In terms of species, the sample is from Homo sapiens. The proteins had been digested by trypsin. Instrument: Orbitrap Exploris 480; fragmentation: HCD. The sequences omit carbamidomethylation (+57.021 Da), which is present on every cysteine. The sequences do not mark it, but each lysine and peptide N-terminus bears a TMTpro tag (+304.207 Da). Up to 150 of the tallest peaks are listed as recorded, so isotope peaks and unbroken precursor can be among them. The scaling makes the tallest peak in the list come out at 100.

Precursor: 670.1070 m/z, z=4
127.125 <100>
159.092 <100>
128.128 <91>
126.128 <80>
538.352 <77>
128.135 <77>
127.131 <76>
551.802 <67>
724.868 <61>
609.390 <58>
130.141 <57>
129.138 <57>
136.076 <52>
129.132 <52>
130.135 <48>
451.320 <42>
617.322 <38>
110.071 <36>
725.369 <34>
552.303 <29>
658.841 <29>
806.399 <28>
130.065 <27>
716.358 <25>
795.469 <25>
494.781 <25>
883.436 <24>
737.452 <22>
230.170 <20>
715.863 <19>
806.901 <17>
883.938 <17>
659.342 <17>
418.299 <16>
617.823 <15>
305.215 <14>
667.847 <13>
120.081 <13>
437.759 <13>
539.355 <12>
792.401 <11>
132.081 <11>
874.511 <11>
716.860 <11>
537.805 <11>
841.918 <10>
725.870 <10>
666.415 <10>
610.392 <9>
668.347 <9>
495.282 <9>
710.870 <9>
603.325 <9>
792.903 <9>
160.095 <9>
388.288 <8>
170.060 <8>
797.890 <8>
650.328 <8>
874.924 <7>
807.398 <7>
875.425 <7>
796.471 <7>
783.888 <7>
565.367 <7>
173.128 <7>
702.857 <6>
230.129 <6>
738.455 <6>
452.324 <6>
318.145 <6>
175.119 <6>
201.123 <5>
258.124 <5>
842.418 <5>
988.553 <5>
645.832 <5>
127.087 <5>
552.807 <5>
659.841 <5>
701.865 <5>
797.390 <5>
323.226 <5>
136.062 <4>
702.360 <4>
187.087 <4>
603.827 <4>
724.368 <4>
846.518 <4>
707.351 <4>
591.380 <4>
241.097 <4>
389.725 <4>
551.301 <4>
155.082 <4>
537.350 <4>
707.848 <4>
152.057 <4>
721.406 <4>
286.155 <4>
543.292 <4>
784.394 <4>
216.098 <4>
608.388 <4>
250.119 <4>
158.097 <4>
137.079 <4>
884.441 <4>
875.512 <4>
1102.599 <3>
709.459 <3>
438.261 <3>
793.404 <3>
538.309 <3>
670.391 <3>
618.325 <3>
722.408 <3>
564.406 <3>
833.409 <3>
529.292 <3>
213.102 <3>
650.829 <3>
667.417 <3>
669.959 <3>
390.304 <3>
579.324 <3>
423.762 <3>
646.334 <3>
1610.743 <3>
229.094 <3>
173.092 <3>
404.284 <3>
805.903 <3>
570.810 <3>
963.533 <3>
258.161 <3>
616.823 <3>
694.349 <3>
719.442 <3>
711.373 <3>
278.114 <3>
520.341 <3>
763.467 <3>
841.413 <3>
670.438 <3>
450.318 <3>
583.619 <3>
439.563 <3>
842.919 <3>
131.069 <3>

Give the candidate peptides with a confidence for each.
LFTAHNNMTNYATVWASK
Confidence: 99%
Alternatives: none

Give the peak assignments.
451.320 = y1, 538.352 = y2, 609.390 = y3, 795.469 = y4, 418.299 = b1, 565.367 = b2, 666.415 = b3, 737.452 = b4, 874.511 = b5, 437.759 = b5²⁺, 988.553 = b6, 494.781 = b6²⁺, 1102.599 = b7, 551.802 = b7²⁺, 617.322 = b8²⁺, 667.847 = b9²⁺, 724.868 = b10²⁺, 806.399 = b11²⁺, 841.918 = b12²⁺, 520.341 = y2-H2O, 591.380 = y3-H2O, 389.725 = y4-NH3²⁺, 719.442 = b4-H2O, 543.292 = b7-NH3²⁺, 658.841 = b9-H2O²⁺, 715.863 = b10-H2O²⁺, 716.358 = b10-NH3²⁺, 797.390 = b11-H2O²⁺, 797.890 = b11-NH3²⁺, 833.409 = b12-NH3²⁺, 883.436 = b13-H2O²⁺, 390.304 = a1, 709.459 = a4, 846.518 = a5, 155.082 = internal-TA-H2O, 173.092 = internal-TA, 173.128 = internal-TV-CO, 201.123 = internal-TV, 216.098 = internal-TN, 229.094 = internal-NN, 230.129 = internal-WA-CO, 250.119 = internal-NY-CO, 258.124 = internal-WA, 258.161 = internal-VW-CO, 278.114 = internal-NY, 286.155 = internal-VW, 110.071 = Imm-H, 120.081 = Imm-F, 136.076 = Imm-Y, 159.092 = Imm-W, 305.215 = cleaved tag, 126.128 = tag reporter, 127.125 = tag reporter, 127.131 = tag reporter, 128.128 = tag reporter, 128.135 = tag reporter, 129.132 = tag reporter, 129.138 = tag reporter, 130.135 = tag reporter, 130.141 = tag reporter, 137.079 = Imm-Y iso1, 160.095 = Imm-W iso1, 438.261 = b5²⁺ iso1, 452.324 = y1 iso1, 495.282 = b6²⁺ iso1, 539.355 = y2 iso1, 552.303 = b7²⁺ iso1, 552.807 = b7²⁺ iso2, 610.392 = y3 iso1, 617.823 = b8²⁺ iso1, 618.325 = b8²⁺ iso2, 659.342 = b9-H2O²⁺ iso1, 659.841 = b9-H2O²⁺ iso2, 667.417 = b3 iso1, 668.347 = b9²⁺ iso1, 716.860 = b10-NH3²⁺ iso1, 725.369 = b10²⁺ iso1, 725.870 = b10²⁺ iso2, 738.455 = b4 iso1, 796.471 = y4 iso1, 806.901 = b11²⁺ iso1, 807.398 = b11²⁺ iso2, 842.418 = b12²⁺ iso1, 842.919 = b12²⁺ iso2, 875.512 = b5 iso1, 883.938 = b13-H2O²⁺ iso1, 884.441 = b13-H2O²⁺ iso2

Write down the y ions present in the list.
y1, y2, y3 and y4.

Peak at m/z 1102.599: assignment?
At m/z 1102.599: b7, corresponding to the first 7 residues (LFTAHNN), charge 1+.

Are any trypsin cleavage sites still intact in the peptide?
No site was missed.